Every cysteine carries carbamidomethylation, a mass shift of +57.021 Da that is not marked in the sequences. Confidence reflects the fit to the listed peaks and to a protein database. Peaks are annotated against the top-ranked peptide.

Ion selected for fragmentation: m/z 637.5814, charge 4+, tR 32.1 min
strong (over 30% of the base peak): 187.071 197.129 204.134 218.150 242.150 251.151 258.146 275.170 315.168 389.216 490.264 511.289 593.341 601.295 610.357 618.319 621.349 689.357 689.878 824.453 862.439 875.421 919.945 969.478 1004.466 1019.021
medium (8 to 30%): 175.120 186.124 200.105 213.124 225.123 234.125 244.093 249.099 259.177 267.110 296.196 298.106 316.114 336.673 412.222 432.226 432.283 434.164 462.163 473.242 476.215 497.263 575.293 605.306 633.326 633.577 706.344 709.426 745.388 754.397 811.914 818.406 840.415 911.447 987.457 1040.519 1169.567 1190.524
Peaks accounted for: y(2) +AK = 218.150; y(4) +TL = 432.283; y(12)++ = 621.349; y(13)++ +H = 689.878; y(14)++ +E = 754.397; y(15)++ +D = 811.914; y(16)++ +T = 862.439; y(16)+++ = 575.293; y(17)++ +D = 919.945; y(18)++ +V = 969.478; y(19)++ +V = 1019.021; b(2) +KG = 186.124; b(3) +E = 315.168; b(4) +P = 412.222; b(5) +V = 511.289; b(6) +V = 610.357; b(7) +V = 709.426; b(8) +D = 824.453; b(10) +TD = 1040.519; b(11) +E = 1169.567; y(14)-H2O++ = 745.388; y(17)-NH3++ = 911.447; precursor-NH3++++ = 633.326; int. GE = 187.071; int. PV = 197.129; int. EH-H2O = 249.099; int. EH = 267.110; int. PVV = 296.196; precursor-NH3++++ isotope = 633.577
Sequences that fit:
  KGEPVVVDTDEHPRPGTTAETLAK (0.99)
Calculated monoisotopic mass: 2546.2976 Da
Precursor mass error: -0.5 ppm
Backbone bonds with an ion: 13 of 23
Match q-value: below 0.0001
Protein match: Beta-ketoadipyl-CoA thiolase (Pden_4811, A1BBH8)
Protein's organism: Paracoccus denitrificans
Observed mass: 2546.296 Da
Order not shown by the fragments: K1-G2, P13-E20, T21-L22, A23-K24

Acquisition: The sample under study is from Paracoccus denitrificans PD1222. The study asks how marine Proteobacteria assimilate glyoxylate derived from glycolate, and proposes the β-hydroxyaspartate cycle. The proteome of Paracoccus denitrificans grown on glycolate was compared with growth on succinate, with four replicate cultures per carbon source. Experimental condition: strain: PD1222; material: cells; time: mid-exponential phase; extract: SDS lysate, tryptic peptides (SP3). Digestion enzyme: trypsin. These spectra were measured on Q Exactive.